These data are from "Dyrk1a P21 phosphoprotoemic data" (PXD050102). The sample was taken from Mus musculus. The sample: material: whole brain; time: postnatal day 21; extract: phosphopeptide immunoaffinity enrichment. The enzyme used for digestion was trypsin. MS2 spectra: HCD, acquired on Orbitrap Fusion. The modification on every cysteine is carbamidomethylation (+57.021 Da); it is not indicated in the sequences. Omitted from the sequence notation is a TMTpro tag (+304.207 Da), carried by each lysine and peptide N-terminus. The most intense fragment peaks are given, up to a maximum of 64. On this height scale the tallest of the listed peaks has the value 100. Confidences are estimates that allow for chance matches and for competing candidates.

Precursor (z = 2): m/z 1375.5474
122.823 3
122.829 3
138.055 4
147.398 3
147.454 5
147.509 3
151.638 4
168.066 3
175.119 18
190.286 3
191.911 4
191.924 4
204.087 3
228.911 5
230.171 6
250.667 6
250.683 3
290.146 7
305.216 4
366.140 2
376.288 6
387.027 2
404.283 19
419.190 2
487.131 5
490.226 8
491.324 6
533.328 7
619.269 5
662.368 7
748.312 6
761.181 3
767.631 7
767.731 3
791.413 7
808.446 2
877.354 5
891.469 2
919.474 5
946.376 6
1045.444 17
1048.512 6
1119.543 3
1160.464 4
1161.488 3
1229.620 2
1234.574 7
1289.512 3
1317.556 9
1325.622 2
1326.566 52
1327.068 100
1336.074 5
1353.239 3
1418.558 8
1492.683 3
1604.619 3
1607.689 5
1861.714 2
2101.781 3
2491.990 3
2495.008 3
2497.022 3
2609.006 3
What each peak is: y1 +R = 175.12, y2 +D = 290.15, y3 +E = 419.19, y4 +A = 490.23, y5 +E = 619.27, y6 +E = 748.31, y7 +E = 877.35, b1 +V = 404.28, b2 +E = 533.33, b3 +E = 662.37, b4 +E = 791.41, b5 +Q = 919.47, b6 +E = 1048.51, b7 +A = 1119.54, b8 +D = 1234.57, b11 +EED = 1607.69, y8-H3PO4 = 946.38, y9-H3PO4 = 1045.44, y10-H3PO4 = 1160.46, y11-H3PO4 = 1289.51, y12-H3PO4 = 1418.56, y14-H3PO4 = 1604.62, y16-H3PO4 = 1861.71, a1 = 376.29, a5 = 891.47, precursor-H3PO4++ = 1326.57, intact tag = 305.22, precursor-H3PO4++ M+1 = 1327.07
Peptide: VEEEQEADEEDVS[Phospho]EEEAEDR (very strong)
Chemical formula: C100[13C]7H166N25[15N]2O55P; Error: -4.8 ppm; Matched intensity: 71%; Bonds covered: 16 of 19; Protein match: Thioredoxin-related transmembrane protein 1 (Tmx1, Q8VBT0); Position in protein: 233-252; Protein's organism: Mus musculus; Stretches of unproven order: E9-D11, V12-S13